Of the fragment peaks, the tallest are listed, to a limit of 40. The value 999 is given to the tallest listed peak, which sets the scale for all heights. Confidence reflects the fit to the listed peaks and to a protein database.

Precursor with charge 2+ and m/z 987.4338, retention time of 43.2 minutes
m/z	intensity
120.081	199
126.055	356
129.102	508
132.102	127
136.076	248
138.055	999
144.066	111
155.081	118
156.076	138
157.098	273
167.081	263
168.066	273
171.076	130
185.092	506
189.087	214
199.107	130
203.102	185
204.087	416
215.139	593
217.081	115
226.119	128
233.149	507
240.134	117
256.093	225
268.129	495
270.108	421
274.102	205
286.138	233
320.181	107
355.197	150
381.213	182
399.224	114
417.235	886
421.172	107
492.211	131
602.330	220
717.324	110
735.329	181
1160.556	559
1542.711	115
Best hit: GSEFAKDNTGYGNDTPSTL [highly likely, 90%]
PTMs: none
Elemental formula: C83H124N22O34
Calculated monoisotopic mass: 1972.8650 Da
Precursor error: -6.1 ppm
Bond coverage: 8 of 18
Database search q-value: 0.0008
Peptide ends: one end was not made by the enzyme
Assigned peaks:
| m/z | ion |
|---|---|
| 120.081 | imm. F |
| 132.102 | y1 |
| 136.076 | imm. Y |
| 215.139 | y2-18 |
| 233.149 | y2 |
| 256.093 | b3-18 |
| 268.129 | int TPS-18 |
| 274.102 | b3 |
| 286.138 | int TPS |
| 320.181 | y3 |
| 399.224 | y4-18 |
| 417.235 | y4 |
| 421.172 | b4 |
| 492.211 | b5 |
| 717.324 | b7-18 |
| 735.329 | b7 |

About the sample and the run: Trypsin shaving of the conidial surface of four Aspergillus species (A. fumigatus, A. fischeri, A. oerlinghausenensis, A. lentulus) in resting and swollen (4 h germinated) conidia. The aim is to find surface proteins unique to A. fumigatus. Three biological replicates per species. Trypsin shaving of 1e9 conidia for 5 min at 37 C, filtered, acidified, dried; nanoLC (C18, 90 min gradient) on Q Exactive HF, Top15 DDA, positive mode. Recorded for this sample: material: conidial surface peptides (trypsin shaving); medium: potato dextrose agar. Proteolytic enzyme: trypsin. The mass spectrometer used for acquisition was Q Exactive HF.